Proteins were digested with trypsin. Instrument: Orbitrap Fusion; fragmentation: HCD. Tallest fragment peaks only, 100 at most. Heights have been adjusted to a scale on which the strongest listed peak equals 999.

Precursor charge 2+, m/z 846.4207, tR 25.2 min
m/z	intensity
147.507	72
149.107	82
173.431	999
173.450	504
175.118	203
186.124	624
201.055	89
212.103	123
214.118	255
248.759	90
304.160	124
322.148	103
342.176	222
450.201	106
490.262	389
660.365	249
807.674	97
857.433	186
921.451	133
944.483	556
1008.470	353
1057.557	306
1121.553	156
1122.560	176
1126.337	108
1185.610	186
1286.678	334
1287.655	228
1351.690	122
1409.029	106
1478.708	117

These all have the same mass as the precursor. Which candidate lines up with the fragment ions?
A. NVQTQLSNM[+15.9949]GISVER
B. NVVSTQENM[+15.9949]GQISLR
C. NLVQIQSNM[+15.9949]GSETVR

A, namely NVQTQLSNM[+15.9949]GISVER. Matched b and y ions: 10 for A, 3 for B and 1 for C.

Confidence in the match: 0.99
Peak assignments: 175.118 -> y1; 186.124 -> a2; 214.118 -> b2; 304.160 -> y2; 342.176 -> b3; 490.262 -> y4; 660.365 -> y6; 921.451 -> y8; 1008.470 -> y9; 1057.557 -> y10-CH4SO; 1121.553 -> y10; 1122.560 -> y10 13C; 1185.610 -> y11-CH4SO; 1478.708 -> y13